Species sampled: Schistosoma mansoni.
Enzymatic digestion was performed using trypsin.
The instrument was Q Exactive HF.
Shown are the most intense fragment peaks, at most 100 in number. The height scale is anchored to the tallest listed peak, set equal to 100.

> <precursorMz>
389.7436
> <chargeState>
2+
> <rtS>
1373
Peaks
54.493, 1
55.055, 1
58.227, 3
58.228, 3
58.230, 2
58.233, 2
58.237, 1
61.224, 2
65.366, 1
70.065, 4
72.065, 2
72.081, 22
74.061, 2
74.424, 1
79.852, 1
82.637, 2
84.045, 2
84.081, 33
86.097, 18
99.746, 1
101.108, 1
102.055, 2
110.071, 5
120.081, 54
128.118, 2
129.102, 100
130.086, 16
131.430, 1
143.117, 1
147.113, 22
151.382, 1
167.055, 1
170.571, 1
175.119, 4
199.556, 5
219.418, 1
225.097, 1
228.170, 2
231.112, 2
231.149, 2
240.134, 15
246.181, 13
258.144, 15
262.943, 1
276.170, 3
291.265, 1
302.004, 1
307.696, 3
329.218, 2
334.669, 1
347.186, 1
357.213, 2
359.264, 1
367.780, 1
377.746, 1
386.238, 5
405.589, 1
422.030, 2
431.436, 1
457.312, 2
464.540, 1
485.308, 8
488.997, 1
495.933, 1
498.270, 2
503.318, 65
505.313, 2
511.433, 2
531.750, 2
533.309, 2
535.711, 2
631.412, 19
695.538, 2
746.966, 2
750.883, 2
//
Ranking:
#1 FKGSIVK (very high)
Formula: C37H63N9O9; Bond coverage: 5 of 6; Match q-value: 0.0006; Taxon: Schistosoma mansoni; Residues whose order the peaks leave open: G3-S4
Explained peaks:
147.113: y1
246.181: y2
359.264: y3
503.318: y5
631.412: y6
276.170: b2
533.309: b5
129.102: y1-H2O
130.086: y1-NH3
228.170: y2-H2O
485.308: y5-H2O
307.696: y6-NH3²⁺
505.313: a5
240.134: internal-GSI-H2O
258.144: internal-GSI
357.213: internal-GSIV
386.238: internal-KGSI
72.081: imm. V
84.081: imm. K-NH3
86.097: imm. L/I
101.108: imm. K
120.081: imm. F